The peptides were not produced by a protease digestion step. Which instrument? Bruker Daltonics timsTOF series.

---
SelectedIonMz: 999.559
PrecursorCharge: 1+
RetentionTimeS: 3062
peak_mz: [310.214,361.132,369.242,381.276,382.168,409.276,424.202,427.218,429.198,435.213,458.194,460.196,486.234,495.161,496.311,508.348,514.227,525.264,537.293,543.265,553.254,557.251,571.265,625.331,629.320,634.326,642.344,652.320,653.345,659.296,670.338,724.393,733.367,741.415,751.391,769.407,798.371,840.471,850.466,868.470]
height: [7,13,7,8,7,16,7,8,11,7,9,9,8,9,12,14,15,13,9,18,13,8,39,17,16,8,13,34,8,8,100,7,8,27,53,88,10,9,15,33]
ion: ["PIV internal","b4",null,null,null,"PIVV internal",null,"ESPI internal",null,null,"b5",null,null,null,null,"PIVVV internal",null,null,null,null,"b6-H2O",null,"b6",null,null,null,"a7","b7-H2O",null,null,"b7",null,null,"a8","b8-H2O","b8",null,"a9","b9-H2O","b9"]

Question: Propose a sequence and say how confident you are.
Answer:
1. GSESPIVVVL - 99%

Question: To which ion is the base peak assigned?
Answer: The identity of the m/z 670.338 peak is b7: the first 7 residues (GSESPIV), charge 1+.

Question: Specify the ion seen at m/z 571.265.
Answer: m/z 571.265 = b6; the first 6 residues (GSESPI), charge 1+.